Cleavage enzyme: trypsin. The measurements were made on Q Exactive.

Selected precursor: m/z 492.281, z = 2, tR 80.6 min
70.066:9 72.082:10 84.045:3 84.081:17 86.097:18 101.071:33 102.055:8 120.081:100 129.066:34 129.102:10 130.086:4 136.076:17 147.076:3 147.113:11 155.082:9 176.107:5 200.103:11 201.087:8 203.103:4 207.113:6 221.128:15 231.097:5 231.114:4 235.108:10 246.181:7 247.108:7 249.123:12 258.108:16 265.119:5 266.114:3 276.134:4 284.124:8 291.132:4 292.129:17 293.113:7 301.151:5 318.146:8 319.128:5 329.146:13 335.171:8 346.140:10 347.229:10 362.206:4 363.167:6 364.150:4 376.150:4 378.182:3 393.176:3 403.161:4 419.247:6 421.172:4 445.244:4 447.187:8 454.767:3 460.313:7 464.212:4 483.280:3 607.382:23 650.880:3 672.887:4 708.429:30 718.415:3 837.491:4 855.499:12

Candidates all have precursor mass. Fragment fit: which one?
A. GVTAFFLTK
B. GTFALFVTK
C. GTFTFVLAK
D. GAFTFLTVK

D.

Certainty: very high
Annotated peaks:
120.081,imm. F
129.066,b2
101.071,a2
708.429,y6
607.382,y5
86.097,imm. L/I
84.081,imm. K-NH3
221.128,FT-CO internal
249.123,FT internal
855.499,y7
147.113,y1
347.229,y3
72.082,imm. V
129.102,y1-H2O
460.313,y4
246.181,y2
419.247,y7-H2O^2
276.134,b3
231.114,FT-H2O internal
130.086,y1-NH3
362.206,TFL internal
837.491,y7-H2O
454.767,y8-H2O^2
483.280,prec-H2O^2